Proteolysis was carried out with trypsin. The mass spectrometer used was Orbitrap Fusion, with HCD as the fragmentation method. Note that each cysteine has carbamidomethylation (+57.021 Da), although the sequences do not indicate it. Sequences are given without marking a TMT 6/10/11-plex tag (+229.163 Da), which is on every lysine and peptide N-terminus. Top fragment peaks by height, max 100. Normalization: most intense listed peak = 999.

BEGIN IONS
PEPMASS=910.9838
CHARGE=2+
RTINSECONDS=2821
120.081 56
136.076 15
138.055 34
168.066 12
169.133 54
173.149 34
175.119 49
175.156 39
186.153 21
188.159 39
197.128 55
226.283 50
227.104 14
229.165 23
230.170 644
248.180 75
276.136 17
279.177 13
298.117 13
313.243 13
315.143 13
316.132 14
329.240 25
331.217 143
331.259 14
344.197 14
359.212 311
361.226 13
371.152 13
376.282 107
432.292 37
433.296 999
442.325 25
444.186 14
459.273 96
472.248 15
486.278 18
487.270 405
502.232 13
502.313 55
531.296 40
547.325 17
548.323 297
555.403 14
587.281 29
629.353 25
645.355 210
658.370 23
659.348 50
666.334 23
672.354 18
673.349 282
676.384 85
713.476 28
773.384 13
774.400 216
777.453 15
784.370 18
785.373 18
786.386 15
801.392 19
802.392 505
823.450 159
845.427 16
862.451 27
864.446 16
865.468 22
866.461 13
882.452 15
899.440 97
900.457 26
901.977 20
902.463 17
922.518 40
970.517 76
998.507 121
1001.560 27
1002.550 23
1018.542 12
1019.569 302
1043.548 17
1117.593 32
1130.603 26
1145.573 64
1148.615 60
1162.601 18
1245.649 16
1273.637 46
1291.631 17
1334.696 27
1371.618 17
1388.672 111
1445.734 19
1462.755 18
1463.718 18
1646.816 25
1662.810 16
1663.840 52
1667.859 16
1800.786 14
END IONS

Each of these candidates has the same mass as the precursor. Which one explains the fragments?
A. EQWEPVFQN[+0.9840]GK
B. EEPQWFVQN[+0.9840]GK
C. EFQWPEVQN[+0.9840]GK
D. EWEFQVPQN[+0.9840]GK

It is A, EQWEPVFQN[+0.9840]GK.

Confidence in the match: very high, 99%
Peaks accounted for: 433.296 y2 | 230.170 intact tag | 802.392 b4 | 487.270 b2 | 359.212 b1 | 1019.569 y7 | 548.323 y3 | 673.349 b3 | 774.400 a4 | 645.355 a3 | 823.450 y5 | 331.217 a1 | 998.507 b6 | 1388.672 b9 | 899.440 b5 | 459.273 a2 | 676.384 y4 | 970.517 a6 | 1145.573 b7 | 1148.615 y8 | 120.081 immonium F | 197.128 internal PV | 169.133 internal PV-CO | 659.348 y4-NH3 | 1273.637 b8 | 531.296 y3-NH3 | 922.518 y6 | 1117.593 a7 | 587.281 internal PVFQN[+0.9840] | 1334.696 y9 | 1130.603 y8-H2O | 658.370 y4-H2O | 1002.550 y7-NH3 | 901.977 parent-H2O(2+) | 1445.734 y10-NH3 | 1462.755 y10 | 785.373 b4-NH3 | 902.463 parent-NH3(2+) | 276.136 internal FQ | 1245.649 a8 | 344.197 internal PVF | 444.186 internal QWE | 316.132 internal WE | 227.104 internal EP | 298.117 internal WE-H2O | 315.143 internal QW